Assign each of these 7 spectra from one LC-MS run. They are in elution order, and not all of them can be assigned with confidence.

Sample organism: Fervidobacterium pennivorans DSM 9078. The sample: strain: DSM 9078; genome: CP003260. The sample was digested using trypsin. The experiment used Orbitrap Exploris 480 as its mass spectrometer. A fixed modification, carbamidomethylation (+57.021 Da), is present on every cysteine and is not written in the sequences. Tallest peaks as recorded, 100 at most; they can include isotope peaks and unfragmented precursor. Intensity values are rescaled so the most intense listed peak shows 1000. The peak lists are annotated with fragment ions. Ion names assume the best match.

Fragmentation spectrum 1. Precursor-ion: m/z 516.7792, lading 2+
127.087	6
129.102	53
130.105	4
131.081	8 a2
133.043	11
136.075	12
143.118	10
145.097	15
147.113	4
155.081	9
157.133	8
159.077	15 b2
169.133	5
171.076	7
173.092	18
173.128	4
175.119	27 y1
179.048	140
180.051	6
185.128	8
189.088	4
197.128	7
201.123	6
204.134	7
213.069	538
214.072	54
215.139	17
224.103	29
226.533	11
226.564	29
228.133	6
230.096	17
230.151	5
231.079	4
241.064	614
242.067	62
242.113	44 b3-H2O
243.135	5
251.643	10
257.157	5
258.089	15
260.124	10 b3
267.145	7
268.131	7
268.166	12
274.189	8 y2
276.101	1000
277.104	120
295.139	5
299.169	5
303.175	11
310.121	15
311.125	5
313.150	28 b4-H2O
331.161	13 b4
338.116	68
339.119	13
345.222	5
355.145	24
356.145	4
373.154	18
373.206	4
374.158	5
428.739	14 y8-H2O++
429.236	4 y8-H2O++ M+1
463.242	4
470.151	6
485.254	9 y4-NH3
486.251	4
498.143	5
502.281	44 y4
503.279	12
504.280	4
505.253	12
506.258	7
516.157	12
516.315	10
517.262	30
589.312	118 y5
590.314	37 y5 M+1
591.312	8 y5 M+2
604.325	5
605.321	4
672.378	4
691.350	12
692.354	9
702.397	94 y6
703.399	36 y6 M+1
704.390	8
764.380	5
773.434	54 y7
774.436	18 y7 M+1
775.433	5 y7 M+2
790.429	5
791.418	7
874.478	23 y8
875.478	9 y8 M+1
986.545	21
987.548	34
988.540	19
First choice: ASTAISPMVR
Confidence: 90%
Neutral mass: 1031.544 Da

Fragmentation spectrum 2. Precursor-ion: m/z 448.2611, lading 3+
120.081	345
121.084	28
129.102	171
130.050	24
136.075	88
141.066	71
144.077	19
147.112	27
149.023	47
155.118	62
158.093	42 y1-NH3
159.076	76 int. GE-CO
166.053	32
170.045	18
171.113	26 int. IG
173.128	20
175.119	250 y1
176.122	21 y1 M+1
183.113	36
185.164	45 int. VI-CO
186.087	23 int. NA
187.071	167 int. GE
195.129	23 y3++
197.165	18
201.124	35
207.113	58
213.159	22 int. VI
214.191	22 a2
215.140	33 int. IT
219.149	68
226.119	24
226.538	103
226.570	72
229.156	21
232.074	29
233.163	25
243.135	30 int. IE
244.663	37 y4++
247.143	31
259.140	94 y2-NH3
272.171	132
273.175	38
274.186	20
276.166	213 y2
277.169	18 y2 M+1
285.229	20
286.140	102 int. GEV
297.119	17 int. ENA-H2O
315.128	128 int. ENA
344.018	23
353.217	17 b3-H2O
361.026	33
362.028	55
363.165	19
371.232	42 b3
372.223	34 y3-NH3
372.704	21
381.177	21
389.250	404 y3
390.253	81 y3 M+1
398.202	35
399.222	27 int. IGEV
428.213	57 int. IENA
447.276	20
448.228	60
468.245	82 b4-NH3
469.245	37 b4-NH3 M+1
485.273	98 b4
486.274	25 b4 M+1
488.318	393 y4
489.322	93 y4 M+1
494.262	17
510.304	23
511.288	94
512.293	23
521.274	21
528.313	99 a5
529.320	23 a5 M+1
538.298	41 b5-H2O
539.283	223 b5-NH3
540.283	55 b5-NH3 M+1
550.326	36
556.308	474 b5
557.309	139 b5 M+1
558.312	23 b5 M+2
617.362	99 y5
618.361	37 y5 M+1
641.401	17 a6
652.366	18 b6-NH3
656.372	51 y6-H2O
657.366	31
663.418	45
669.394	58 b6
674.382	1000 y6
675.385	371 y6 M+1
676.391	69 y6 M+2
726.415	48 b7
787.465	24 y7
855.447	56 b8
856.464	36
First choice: KIENAIGEVITR
Confidence: 99%
Neutral mass: 1341.761 Da

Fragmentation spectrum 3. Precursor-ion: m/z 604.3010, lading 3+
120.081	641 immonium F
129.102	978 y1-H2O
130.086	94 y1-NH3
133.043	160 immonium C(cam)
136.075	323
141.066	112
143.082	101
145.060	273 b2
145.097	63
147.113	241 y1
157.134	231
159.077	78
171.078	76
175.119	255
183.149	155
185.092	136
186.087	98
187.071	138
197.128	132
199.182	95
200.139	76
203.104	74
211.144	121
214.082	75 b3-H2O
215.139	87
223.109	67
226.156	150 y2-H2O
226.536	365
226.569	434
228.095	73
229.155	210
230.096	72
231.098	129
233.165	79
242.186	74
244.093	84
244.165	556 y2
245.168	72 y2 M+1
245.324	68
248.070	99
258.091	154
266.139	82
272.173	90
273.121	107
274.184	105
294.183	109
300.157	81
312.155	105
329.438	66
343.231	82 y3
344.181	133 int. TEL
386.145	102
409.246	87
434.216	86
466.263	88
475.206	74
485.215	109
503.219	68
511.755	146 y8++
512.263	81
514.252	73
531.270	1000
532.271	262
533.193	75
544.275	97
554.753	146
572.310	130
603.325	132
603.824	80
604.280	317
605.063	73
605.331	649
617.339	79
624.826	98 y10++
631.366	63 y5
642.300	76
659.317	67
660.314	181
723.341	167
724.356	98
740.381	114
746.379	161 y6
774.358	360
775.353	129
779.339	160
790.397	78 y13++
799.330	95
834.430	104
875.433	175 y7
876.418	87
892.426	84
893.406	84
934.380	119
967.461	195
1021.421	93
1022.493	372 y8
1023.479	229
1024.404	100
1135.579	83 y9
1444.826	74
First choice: GSSTTELIFEDCKVPK
Confidence: 99%
Neutral mass: 1809.881 Da

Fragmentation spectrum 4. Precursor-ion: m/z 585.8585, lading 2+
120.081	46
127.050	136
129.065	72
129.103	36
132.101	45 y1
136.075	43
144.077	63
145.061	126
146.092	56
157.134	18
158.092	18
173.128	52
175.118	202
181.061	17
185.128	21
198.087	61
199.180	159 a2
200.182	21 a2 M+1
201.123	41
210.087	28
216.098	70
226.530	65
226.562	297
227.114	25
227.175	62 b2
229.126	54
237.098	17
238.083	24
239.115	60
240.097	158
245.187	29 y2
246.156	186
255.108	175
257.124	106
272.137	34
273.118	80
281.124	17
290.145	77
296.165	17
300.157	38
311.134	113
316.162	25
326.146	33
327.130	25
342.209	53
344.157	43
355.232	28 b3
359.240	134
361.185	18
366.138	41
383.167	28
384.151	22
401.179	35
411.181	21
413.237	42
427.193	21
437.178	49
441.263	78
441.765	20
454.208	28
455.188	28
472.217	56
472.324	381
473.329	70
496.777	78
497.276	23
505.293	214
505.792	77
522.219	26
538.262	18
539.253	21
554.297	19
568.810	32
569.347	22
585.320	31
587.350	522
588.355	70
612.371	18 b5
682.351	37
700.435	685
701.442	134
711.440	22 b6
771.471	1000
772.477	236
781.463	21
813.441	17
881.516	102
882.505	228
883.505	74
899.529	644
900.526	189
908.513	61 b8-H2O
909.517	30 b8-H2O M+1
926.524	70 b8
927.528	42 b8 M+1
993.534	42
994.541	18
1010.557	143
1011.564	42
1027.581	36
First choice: IIQKEVQSIL
Confidence: 90%
Neutral mass: 1169.702 Da

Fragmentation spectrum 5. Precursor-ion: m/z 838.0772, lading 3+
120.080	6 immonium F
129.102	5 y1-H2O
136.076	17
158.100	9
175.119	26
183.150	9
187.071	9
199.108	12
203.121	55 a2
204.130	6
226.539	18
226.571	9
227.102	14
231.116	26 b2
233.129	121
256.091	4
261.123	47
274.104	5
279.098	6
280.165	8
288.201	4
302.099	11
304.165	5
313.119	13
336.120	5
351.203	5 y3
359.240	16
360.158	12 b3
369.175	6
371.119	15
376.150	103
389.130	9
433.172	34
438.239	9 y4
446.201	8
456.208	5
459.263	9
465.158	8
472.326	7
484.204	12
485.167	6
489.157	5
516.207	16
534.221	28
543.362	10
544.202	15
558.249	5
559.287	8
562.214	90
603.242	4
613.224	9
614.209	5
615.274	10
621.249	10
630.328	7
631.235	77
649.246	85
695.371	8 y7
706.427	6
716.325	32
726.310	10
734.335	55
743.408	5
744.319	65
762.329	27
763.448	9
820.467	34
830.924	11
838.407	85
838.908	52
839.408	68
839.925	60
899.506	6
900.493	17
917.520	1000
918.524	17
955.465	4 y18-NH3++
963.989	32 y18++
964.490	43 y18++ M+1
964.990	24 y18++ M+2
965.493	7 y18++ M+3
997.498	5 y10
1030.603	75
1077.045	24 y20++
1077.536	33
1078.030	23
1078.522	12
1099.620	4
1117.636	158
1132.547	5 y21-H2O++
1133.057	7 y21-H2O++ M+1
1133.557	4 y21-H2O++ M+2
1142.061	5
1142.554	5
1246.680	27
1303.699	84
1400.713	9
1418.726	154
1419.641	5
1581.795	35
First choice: MVEPEPFDRPFGLSSQSGLSFGK
Confidence: 60%
Other contenders: none of these (confidence 40%)
Neutral mass: 2511.210 Da

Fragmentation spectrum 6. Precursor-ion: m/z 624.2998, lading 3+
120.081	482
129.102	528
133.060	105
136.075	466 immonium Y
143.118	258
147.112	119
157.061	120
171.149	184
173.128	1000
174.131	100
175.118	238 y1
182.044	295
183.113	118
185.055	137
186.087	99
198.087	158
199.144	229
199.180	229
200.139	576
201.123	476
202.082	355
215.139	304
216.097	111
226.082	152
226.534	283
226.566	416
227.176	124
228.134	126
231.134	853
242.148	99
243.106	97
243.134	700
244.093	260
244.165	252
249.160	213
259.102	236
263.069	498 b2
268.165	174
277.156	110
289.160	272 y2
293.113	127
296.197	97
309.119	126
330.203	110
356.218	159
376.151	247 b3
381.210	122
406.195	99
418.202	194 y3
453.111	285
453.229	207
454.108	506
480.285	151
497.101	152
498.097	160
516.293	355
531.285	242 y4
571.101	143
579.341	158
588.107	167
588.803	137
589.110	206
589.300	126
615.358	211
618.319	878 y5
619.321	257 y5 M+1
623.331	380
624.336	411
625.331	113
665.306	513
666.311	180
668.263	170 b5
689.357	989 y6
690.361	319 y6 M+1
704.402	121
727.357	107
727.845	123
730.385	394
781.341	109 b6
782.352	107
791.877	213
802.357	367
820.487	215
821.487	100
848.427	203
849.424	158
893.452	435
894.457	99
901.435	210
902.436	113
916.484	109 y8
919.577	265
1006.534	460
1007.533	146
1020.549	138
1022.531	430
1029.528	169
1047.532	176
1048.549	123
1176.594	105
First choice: DM(ox)IYELSSNLASLENR
Confidence: 99%
Neutral mass: 1869.878 Da

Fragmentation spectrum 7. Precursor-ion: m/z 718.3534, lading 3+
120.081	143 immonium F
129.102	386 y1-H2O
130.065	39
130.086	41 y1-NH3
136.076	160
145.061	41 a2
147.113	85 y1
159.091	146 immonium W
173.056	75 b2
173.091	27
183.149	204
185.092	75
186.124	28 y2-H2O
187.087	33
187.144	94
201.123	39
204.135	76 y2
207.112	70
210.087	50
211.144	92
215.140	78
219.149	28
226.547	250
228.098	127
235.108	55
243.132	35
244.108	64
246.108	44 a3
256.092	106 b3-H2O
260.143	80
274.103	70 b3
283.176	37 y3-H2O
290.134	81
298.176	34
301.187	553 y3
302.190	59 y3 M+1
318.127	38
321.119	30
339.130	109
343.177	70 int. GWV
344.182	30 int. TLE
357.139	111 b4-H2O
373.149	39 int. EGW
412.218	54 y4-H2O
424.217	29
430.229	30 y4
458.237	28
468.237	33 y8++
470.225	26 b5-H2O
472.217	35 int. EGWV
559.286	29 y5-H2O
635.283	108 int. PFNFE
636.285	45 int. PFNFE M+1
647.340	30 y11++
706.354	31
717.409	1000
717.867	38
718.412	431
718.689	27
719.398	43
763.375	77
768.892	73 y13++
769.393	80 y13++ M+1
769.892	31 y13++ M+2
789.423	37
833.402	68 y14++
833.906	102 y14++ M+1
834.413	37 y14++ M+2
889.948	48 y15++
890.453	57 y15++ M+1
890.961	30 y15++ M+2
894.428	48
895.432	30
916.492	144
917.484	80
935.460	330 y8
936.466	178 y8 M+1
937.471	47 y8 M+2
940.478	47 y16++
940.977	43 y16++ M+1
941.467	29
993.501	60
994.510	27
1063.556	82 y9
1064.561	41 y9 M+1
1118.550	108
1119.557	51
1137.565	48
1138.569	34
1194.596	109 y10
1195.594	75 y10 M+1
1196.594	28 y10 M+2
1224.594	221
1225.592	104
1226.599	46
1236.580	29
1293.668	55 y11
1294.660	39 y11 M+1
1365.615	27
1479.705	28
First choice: DGTTLEGWVMKPFNFEPGK
Confidence: 99%
Neutral mass: 2152.038 Da